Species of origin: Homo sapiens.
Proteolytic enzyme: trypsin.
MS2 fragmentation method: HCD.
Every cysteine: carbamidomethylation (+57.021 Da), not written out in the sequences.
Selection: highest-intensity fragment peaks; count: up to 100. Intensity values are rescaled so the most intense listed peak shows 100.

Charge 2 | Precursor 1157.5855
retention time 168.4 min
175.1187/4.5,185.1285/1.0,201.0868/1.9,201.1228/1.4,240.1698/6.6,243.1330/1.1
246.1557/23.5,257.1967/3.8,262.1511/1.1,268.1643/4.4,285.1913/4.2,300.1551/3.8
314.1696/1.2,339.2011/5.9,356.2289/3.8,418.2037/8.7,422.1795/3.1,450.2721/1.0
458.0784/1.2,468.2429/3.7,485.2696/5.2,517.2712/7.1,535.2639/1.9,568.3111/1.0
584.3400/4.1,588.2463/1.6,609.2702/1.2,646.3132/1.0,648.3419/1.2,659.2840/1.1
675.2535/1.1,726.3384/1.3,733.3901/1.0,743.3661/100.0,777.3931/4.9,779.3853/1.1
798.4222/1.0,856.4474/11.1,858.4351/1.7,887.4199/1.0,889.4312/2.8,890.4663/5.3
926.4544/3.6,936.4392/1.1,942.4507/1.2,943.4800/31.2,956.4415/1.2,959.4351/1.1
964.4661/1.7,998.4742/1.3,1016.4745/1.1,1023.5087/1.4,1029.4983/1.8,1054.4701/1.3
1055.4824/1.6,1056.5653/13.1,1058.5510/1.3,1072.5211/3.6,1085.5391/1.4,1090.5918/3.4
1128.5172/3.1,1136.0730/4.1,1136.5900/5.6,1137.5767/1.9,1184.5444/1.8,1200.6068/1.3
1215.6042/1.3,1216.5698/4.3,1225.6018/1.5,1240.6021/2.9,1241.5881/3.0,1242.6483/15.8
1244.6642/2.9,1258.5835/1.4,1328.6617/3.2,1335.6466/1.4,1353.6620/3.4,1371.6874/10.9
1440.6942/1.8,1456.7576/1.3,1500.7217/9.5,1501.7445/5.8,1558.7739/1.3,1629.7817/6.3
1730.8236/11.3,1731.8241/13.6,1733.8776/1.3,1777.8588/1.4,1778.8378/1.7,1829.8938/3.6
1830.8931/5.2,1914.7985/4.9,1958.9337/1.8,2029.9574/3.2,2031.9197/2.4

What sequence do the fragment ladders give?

In neutral form, the 2+ precursor at m/z 1157.5855 has a mass of 2313.156 Da.

y series, C-terminal residue first, counted from water plus a proton (19.018):
y1 175.1187: +156.1009 = R
y2 246.1557: +71.0370 = A
y4 418.2037: +172.0480 = possibly D + G (order not shown)
y5 517.2712: +99.0675 = V
y6 646.3132: +129.0420 = E
y7 743.3661: +97.0529 = P
y8 856.4474: +113.0813 = L/I
y10 1056.5653: +200.1179 = possibly L/I + S, or T + V (order not shown)
y11 1242.6483: +186.0830 = W
y13 1500.7217: +258.0734 = perhaps E + E
y14 1629.7817: +129.0600 = E
y15 1730.8236: +101.0419 = T
y16 1829.8938: +99.0702 = V
y17 1958.9337: +129.0399 = E
y18 2029.9574: +71.0237 = A
Interval from the last y ion to the full peptide (MH+): 284.21 = possibly K + R (order not shown)

b series, reading in from the N-terminus, initial value a proton (1.007):
b2 285.1913: +284.1840 = possibly K + R (order not shown)
b3 356.2289: +71.0376 = A
b4 485.2696: +129.0407 = E
b5 584.3400: +99.0704 = V
b ion 943.4800: +359.1400 = an unassigned stretch
b ion 1072.5211: +129.0411 = E
b ion 1258.5835: +186.0624 = W
b ion 1371.6874: +113.1039 = L/I

b 943.4800 plus y 1500.7217 differs from the neutral mass plus two protons by 129.03 = E
b 1371.6874 plus y 856.4474 differs from the neutral mass plus two protons by 87.04 = S

Result: (284.1840 Da)AEVTEEEWLSLPEV(172.0480 Da)AR, incomplete where a mass is shown. Each L may be isoleucine.

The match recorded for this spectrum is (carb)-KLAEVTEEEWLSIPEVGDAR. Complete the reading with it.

The gap of 284.1840 is (carb)-KL, calculated 284.185.
The gap of 172.0480 is GD, calculated 172.048.
Calculated mass 2313.149 Da; observed 2313.156 Da.

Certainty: 99%
Fragment assignments: y_1 175.1187; int(LA) 185.1285; int(AE) 201.0868; int(VT) 201.1228; y_2 246.1557; a_2 257.1967; b_2-NH3 268.1643; b_2 285.1913; int(AEV) 300.1551; int(LAE) 314.1696; b_3-NH3 339.2011; b_3 356.2289; y_4 418.2037; b_4-NH3 468.2429; b_4 485.2696; y_5 517.2712; b_5 584.3400; y_6 646.3132; y_7-NH3 726.3384; y_7 743.3661; b_13-H2O^2 777.3931; y_8 856.4474; b_8-NH3 926.4544; b_8 943.4800; b_9-NH3 1055.4824; y_10 1056.5653; b_9 1072.5211; y_11 1242.6483; b_10 1258.5835; b_11-H2O 1353.6620; b_11 1371.6874; b_12-H2O 1440.6942; y_13 1500.7217; y_14 1629.7817; y_15 1730.8236; y_15 M+1 1731.8241; y_16 1829.8938; y_16 M+1 1830.8931; y_17 1958.9337; y_18 2029.9574